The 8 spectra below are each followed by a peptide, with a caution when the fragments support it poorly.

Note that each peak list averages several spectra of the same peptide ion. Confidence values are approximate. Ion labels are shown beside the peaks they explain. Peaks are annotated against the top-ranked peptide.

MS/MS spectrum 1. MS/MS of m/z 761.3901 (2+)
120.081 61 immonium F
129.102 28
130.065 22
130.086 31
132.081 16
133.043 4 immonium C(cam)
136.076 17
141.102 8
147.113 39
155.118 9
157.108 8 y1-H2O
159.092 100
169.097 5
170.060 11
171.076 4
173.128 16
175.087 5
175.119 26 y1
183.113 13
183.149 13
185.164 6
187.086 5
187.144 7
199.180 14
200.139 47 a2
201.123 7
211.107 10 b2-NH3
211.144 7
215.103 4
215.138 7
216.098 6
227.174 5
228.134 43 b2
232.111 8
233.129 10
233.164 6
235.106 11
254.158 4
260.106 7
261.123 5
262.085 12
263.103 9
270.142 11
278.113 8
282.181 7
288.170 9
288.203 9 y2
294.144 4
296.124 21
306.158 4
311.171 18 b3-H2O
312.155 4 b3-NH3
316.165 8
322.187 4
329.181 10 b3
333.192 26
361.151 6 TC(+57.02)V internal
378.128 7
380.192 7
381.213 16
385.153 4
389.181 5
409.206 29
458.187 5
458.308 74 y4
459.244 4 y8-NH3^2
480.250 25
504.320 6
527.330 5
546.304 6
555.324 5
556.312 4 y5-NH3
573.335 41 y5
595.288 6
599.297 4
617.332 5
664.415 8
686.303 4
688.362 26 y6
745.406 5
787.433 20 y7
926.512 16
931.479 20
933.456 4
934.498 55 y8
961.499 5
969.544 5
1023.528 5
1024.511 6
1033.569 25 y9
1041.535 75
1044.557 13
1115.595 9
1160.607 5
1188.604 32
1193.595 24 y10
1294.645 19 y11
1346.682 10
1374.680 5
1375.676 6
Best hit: NLTC(+57.02)VFVDN(+0.98)GLLR (confidence 0.99)

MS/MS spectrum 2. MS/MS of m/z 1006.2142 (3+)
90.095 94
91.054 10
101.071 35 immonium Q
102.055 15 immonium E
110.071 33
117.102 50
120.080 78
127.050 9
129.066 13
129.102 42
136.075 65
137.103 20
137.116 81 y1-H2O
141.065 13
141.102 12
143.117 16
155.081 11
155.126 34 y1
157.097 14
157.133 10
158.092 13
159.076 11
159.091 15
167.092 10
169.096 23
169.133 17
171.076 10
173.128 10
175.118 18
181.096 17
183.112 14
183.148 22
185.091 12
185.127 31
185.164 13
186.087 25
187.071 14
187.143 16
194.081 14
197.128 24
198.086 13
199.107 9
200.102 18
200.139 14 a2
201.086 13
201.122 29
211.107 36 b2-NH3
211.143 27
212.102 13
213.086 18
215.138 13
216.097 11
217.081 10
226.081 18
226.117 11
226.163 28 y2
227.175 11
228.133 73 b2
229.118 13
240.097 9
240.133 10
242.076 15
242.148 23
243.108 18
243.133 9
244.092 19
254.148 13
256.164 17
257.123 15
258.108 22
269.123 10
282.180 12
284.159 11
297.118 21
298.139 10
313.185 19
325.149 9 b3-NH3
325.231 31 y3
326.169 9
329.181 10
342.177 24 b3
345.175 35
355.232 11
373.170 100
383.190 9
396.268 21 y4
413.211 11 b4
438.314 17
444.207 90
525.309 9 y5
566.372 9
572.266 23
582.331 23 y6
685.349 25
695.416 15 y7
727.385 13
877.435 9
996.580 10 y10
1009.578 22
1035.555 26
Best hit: VQNAAGDIVSLR(+10.01)DVIESDKSTLLGEAVAK(+8.01) (confidence 0.90)

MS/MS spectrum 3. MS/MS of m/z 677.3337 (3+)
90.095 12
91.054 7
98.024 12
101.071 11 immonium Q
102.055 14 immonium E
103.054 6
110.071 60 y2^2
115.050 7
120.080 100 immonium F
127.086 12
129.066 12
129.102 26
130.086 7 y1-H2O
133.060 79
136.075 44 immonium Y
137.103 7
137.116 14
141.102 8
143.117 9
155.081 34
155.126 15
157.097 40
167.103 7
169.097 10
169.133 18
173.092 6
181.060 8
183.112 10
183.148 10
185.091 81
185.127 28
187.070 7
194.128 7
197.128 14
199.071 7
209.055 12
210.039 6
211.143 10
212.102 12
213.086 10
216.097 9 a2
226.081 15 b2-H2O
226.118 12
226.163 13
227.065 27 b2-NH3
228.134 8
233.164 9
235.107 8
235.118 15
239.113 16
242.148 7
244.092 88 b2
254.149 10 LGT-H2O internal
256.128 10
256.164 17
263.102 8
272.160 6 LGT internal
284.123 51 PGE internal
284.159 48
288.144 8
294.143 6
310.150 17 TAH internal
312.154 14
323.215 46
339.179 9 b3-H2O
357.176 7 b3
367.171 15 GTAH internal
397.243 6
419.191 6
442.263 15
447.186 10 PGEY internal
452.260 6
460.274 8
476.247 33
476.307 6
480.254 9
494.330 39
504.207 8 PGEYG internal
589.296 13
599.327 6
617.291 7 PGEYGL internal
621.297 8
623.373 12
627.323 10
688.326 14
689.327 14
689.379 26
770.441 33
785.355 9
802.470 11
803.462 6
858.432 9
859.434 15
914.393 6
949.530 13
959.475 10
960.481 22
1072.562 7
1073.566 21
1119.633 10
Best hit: DQLN(+0.98)PGEYGLFLGTAHPAK(+0.98) (confidence 0.60)

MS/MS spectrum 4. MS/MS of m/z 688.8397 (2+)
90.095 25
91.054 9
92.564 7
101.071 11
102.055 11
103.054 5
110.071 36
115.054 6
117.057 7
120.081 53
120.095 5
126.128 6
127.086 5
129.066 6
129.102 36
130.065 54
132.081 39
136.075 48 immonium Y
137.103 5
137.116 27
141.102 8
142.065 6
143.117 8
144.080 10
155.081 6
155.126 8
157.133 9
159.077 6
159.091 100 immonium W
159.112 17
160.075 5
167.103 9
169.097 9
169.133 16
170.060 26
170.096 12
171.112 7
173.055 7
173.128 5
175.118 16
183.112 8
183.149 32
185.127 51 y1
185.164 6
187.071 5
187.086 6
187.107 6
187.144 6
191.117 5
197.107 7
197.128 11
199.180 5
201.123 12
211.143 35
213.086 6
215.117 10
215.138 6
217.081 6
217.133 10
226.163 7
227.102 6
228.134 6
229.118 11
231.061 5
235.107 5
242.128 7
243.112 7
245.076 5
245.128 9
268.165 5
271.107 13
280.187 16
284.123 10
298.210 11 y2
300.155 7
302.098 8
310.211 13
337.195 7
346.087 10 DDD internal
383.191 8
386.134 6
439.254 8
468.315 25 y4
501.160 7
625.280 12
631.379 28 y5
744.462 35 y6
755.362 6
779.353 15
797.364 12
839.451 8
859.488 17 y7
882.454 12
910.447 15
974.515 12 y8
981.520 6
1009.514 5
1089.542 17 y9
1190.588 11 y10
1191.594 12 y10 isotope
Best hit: WTDDDLYGIIR(+10.01) (confidence 0.99)

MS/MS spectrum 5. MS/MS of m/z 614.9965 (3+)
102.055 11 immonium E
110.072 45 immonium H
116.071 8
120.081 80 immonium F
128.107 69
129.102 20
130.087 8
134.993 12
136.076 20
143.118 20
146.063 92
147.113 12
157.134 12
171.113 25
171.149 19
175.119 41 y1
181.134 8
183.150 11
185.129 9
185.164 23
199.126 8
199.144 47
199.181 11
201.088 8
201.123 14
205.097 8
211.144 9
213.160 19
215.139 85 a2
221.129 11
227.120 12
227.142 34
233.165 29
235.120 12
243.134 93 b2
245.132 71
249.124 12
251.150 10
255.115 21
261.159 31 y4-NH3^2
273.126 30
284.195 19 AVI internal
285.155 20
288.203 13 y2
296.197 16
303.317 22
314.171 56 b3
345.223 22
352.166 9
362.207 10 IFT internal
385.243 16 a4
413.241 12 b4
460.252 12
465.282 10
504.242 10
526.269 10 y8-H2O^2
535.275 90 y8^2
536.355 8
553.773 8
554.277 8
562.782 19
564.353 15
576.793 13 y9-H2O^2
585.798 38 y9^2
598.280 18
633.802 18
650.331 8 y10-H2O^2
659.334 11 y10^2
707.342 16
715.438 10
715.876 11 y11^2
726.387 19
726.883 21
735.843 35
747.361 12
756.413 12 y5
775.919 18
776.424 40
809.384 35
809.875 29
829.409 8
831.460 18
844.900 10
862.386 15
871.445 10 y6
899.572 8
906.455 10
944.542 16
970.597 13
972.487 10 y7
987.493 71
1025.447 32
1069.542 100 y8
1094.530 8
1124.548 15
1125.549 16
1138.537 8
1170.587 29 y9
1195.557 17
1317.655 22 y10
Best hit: LEAVIFTPTDW(+31.99)HLLR (confidence 0.99)

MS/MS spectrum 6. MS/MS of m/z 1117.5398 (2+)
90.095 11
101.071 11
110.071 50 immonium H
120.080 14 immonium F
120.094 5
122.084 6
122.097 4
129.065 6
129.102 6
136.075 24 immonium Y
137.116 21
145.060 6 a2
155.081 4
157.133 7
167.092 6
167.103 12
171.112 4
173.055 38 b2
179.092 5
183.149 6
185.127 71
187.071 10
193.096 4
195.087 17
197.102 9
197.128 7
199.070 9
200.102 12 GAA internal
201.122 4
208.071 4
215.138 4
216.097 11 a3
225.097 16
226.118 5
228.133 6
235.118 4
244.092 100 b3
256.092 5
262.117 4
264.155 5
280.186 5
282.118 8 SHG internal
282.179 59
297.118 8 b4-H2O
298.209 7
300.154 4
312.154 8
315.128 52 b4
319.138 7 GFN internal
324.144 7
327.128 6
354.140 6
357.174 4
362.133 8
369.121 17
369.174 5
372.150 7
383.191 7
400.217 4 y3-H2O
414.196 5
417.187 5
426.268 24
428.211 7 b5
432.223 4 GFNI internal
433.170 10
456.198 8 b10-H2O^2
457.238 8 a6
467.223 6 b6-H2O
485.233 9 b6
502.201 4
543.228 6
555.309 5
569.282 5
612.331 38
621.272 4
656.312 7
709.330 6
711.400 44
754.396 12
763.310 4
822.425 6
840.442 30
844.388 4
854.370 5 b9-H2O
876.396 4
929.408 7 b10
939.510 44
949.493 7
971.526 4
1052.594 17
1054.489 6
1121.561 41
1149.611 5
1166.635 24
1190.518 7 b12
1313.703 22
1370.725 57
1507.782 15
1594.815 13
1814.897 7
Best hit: DGAALGYSHGFNIVEVGEQ(+0.98)IR(+0.98) (confidence 0.80); else DGAALGYSHGFN(+0.98)IVEVGEQIR(+0.98) (confidence 0.05)

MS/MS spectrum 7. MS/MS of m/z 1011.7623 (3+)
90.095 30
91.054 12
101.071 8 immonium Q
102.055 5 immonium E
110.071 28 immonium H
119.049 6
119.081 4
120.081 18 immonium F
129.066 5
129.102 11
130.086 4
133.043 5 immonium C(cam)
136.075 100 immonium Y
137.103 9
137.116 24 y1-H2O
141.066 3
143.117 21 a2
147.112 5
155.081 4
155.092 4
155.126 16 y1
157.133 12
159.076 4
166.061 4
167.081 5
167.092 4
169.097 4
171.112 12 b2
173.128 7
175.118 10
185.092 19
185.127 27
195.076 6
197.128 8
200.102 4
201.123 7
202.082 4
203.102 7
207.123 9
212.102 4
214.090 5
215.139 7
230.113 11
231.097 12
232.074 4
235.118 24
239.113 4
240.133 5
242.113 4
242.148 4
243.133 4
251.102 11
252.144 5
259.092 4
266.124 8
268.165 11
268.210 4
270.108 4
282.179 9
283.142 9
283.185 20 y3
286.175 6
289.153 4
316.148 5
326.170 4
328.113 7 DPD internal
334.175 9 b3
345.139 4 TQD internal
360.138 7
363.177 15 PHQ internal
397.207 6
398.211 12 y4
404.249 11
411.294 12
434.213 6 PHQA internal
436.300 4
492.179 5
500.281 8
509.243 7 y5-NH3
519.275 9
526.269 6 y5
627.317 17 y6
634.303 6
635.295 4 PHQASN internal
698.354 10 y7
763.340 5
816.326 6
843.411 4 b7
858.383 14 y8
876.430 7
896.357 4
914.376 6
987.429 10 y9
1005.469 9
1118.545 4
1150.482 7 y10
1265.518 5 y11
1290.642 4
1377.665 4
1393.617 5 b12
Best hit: AVYFPHQASNYDPDYDYEC(+57.02)ATQDGAK(+8.01) (confidence 0.99)

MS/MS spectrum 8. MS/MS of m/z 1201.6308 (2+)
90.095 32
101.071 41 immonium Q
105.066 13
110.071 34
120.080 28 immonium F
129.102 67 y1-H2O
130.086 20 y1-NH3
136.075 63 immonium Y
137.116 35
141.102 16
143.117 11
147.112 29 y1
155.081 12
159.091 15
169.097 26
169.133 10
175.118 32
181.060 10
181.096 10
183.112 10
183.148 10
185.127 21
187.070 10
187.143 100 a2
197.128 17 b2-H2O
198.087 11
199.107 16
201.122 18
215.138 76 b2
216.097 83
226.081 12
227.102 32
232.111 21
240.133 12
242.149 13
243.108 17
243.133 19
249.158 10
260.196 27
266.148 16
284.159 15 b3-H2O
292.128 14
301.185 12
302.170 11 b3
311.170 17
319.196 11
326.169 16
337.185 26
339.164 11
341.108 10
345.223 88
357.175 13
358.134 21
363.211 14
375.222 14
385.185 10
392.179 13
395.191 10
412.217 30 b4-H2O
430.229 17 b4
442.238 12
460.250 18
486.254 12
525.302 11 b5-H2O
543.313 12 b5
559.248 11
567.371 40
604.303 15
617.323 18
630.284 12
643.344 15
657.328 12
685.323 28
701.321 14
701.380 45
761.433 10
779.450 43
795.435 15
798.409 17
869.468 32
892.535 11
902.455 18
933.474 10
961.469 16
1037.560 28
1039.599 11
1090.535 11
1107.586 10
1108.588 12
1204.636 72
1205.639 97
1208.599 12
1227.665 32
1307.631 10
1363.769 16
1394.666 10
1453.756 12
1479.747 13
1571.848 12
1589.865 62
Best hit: TISQLYDPEK(+8.01)GMFLPDR(+10.01)FVK (confidence 0.90)

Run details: Taxonomy: Escherichia coli. Dissociation method: HCD.